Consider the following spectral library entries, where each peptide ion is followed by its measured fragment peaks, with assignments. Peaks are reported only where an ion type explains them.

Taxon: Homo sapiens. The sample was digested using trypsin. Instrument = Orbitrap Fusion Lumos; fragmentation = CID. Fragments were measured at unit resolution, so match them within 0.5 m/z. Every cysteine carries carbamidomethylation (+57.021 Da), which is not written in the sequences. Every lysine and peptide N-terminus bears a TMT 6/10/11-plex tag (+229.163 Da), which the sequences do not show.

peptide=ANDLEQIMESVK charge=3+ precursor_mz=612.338
376.3 65 y1
377.2 4 y1 M+1
386.7 2 b5^2
411.7 2 y5^2
450.8 4 b6^2
475.4 14 y2
507.4 30 b7^2
562.4 14 y3
572.9 18 b8^2
637.4 15 b9^2
671.9 22 b10-H2O^2
673.4 3 y4-H2O
681.0 19 b10^2
691.5 9 y4
721.5 100 b11-H2O^2
730.4 21 b11^2
772.4 2 b5
804.5 3 y5-H2O
822.6 6 y5
900.5 8 b6
1013.6 9 b7
1014.6 2 b7 M+1
1144.6 1 b8
Confidence in the match: 0.99

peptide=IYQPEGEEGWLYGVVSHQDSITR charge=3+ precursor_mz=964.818
476.3 43 y4
634.4 100 b3
635.4 49 b3 M+1
719.5 31 y6
766.8 36 b11^2
856.5 37 y7
860.6 48 b5
861.6 27 b5 M+1
943.6 79 y8
1042.6 68 y9
1046.7 24 b7
1175.7 28 b8
1198.7 76 y11
1209.4 31 b19^2
1232.6 62 b9
1361.8 53 y12
1418.8 31 b10
Confidence in the match: 0.99

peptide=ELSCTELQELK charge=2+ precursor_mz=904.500
359.3 60 b1
376.3 69 y1
472.4 67 b2
489.4 87 y2
559.4 34 b3
618.5 42 y3
719.4 35 b4
746.5 41 y4
820.5 34 b5
859.6 100 y5
949.6 66 b6
1062.6 36 b7
1089.7 35 y7
1190.7 38 b8
1319.7 56 b9
1337.0 32 y9
Confidence in the match: 0.99

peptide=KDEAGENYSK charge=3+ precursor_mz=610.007
351.8 100 b2^2
376.3 19 y1
416.3 43 b3^2
451.9 22 b4^2
463.4 57 y2
480.4 21 b5^2
544.8 72 b6^2
602.0 44 b7^2
604.3 77 precursor-H2O^3
626.5 30 y3
674.5 14 a2 or b8-H2O^2
683.5 38 b8^2
702.5 8 b2
727.1 13 b9^2
740.5 37 y4
926.6 16 y6
997.6 15 y7
1126.7 27 y8
Confidence in the match: 0.99

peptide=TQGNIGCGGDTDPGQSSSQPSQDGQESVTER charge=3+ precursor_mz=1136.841
405.2 8 y3
591.4 11 y5
630.5 5 b4
667.0 65 y12^2
720.4 8 y6
731.0 7 y13^2
743.5 14 b5
818.2 7 y15^2
861.7 16 y16^2
888.2 9 b16^2
905.5 12 y8
906.5 6 y8 M+1
960.6 6 b7
993.8 10 y19-H2O^2
1002.8 100 y19^2
1020.6 14 y9
1021.6 9 y9 M+1
1039.3 5 b19^2
1060.4 14 y20^2
1110.8 7 y21^2
1189.6 6 b10
1225.4 7 y24^2
1290.7 13 b11
1291.7 8 b11 M+1
1332.7 69 y12
1405.7 80 b12
1406.7 53 b12 M+1
1410.0 9 b26^2
1494.1 9 b28-H2O^2 or b28-NH3^2
1503.0 5 b28^2
1687.8 11 b15
1688.8 12 b15 M+1
1774.8 6 b16
1948.9 5 b18
Confidence in the match: 0.99